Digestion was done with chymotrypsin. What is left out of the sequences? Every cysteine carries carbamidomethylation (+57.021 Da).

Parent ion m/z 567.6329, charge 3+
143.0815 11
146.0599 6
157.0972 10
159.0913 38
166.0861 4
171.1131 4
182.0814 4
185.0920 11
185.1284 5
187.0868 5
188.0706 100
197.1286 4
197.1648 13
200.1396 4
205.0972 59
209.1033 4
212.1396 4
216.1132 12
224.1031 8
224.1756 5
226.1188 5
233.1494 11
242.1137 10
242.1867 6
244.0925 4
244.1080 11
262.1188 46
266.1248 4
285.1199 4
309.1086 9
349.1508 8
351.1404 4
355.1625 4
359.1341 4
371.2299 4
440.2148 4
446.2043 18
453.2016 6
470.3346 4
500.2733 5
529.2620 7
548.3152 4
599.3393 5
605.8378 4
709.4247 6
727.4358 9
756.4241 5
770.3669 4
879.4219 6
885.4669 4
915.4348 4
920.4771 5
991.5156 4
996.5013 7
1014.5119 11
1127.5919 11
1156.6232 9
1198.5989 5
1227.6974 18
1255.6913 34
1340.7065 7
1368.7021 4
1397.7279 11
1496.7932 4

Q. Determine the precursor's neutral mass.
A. A neutral mass of 1699.877 Da follows from (m/z − 1.00728) × 3.

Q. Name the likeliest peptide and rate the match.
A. KIEEKVKEGDVPSGW, almost certain

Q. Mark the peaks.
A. y1 (205.10); y2 (262.12); y3 (349.15); y4 (446.20); b2 (242.19); b3 (371.23); b4 (500.27); b6 (727.44); b10 (1156.62); b11 (1255.69); b14 (1496.79); y1-18 (187.09); y2-18 (244.11); b2-18 (224.18); b6-18 (709.42); a11 (1227.70); internal PSG-18 (224.10); internal PSG (242.11); imm(W) (159.09)

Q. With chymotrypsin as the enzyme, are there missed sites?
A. None present.

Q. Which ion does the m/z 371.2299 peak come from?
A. Identity of m/z 371.2299: b3 - the first 3 residues (KIE), charge 1+.